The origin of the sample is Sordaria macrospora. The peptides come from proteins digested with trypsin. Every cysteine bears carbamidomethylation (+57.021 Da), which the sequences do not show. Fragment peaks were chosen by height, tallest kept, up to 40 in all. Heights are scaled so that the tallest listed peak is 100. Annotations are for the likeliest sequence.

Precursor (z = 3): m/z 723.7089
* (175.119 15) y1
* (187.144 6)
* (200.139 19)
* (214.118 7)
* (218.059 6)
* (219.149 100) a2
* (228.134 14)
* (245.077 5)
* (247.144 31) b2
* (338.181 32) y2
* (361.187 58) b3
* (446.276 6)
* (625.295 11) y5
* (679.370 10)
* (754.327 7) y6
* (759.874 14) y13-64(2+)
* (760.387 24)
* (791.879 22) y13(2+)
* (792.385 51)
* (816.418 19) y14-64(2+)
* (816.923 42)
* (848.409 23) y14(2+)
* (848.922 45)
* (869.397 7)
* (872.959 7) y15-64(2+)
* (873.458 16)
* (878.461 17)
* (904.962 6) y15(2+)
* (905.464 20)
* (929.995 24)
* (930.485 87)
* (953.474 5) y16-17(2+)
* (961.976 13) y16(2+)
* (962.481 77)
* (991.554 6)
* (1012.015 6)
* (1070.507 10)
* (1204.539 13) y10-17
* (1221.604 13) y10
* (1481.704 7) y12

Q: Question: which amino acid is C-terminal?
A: R (arginine).

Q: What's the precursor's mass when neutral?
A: The neutral mass is 2168.105 Da, from (m/z − 1.00728) × 3.

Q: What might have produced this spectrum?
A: FVNLLTM(ox)IPVRDETGEYR (99%)

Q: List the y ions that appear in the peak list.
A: y1, y2, y5, y6, y10, y12, y13, y14, y15 and y16.